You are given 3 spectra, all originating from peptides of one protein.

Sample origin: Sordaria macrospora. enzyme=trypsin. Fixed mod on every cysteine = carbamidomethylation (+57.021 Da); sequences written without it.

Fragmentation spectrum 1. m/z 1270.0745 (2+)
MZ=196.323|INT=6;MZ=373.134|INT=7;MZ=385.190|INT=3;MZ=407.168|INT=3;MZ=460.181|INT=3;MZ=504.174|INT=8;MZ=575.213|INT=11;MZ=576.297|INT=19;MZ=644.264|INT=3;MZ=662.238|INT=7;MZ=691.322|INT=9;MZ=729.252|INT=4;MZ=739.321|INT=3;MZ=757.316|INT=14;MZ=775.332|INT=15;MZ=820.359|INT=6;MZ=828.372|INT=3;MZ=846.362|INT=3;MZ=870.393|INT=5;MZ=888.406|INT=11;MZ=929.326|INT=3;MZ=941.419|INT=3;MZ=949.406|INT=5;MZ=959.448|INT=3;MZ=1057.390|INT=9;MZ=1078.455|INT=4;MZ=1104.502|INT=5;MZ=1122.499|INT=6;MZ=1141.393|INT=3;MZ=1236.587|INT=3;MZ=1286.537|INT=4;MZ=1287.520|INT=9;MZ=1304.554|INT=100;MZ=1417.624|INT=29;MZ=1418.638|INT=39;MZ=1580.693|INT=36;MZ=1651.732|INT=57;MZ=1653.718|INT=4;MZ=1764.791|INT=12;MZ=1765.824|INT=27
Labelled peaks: internal-EGAD (373.13); b5 (460.18); b6 (575.21); y5 (576.30); y11-NH3++ (644.26); b7 (662.24); y6 (691.32); internal-PEEEED (729.25); b8-H2O (757.32); b8 (775.33); y7 (820.36); b9-H2O (870.39); b9 (888.41); b10-H2O (941.42); y8 (949.41); b10 (959.45); y9 (1078.46); y20++ (1104.50); b11 (1122.50); y11-H2O (1286.54); y11-NH3 (1287.52); y11 (1304.55); y12 (1417.62); y12 isotope (1418.64); y13 (1580.69); y14 (1651.73); y15 (1764.79)
Best hit: AMEGADSLIAYLPEEEEDAQETK
Reliability: 99%
Also possible: none in contention

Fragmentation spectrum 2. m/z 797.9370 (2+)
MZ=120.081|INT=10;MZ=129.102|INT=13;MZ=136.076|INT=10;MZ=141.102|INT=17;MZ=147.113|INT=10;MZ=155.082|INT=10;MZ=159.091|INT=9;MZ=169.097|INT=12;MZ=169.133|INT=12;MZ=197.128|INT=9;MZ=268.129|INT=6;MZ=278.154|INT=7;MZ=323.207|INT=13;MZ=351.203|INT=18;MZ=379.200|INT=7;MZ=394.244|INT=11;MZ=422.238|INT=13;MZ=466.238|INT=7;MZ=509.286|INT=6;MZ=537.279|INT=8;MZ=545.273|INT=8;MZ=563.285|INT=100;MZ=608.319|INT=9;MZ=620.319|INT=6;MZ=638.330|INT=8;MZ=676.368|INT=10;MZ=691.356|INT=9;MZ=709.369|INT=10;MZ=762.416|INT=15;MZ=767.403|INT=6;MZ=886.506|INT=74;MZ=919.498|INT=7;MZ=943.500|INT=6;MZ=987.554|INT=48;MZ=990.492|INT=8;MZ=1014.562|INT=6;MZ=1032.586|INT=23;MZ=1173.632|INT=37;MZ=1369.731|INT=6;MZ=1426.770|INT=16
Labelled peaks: y1-H2O (129.10); a2 (141.10); y1 (147.11); internal-PG (155.08); imm W (159.09); b2 (169.10); internal-PV-CO (169.13); internal-PV (197.13); y2 (278.15); internal-PGPV (351.20); y3 (379.20); a5 (394.24); b5 (422.24); internal-PGPVW (537.28); y5-H2O (545.27); y5 (563.29); b6 (608.32); internal-PGPVWT (638.33); y6 (676.37); b7-H2O (691.36); b7 (709.37); y14++ (762.42); y8 (886.51); b9 (919.50); y9 (987.55); b10 (1032.59); y10 (1173.63); y13 (1426.77)
Best hit: APGPVWTPLIPSTMK
Reliability: 99%
Also possible: none in contention

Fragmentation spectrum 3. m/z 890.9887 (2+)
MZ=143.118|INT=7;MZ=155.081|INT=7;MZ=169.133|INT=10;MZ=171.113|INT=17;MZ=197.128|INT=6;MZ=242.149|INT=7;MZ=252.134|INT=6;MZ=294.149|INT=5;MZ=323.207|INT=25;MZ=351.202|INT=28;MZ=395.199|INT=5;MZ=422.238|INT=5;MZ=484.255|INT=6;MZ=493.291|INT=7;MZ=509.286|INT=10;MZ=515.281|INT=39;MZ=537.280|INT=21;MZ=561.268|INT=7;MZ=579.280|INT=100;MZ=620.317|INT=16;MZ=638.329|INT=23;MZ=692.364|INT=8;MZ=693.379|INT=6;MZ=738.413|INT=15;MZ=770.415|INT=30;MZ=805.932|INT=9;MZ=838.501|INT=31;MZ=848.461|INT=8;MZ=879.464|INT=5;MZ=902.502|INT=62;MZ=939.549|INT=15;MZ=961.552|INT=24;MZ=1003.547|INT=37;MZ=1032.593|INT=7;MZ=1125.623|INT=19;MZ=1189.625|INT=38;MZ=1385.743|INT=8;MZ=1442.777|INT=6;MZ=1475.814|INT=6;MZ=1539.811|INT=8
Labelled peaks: a2 (143.12); internal-PG (155.08); internal-PV-CO (169.13); b2 (171.11); internal-PV (197.13); b3 (242.15); internal-PGP (252.13); y2 (294.15); internal-PGPV (351.20); y3 (395.20); internal-PVWT (484.26); y5-CH4SO (515.28); internal-PGPVW (537.28); y5-H2O (561.27); y5 (579.28); internal-PGPVWT (638.33); y6 (692.36); y12++ (693.38); y14-CH4SO++ (738.41); y14++ (770.42); y15++ (805.93); y8-CH4SO (838.50); b9 (879.46); y8 (902.50); y9-CH4SO (939.55); y9 (1003.55); y10-CH4SO (1125.62); y10 (1189.63); y12 (1385.74); y13 (1442.78); y14-CH4SO (1475.81); y14 (1539.81)
Best hit: AVAPGPVWTPLIPSTM[Oxidation]K
Reliability: 99%
Also possible: none in contention

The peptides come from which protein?
Oxidoreductase (SMACR_08481, A0A8S8ZJW1).

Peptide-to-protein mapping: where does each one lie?
AMEGADSLIAYLPEEEEDAQETK (76-98), AVAPGPVWTPLIPSTMK (233-249), APGPVWTPLIPSTMK (235-249).

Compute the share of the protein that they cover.
Covered: 40 of 300 residues = 13%.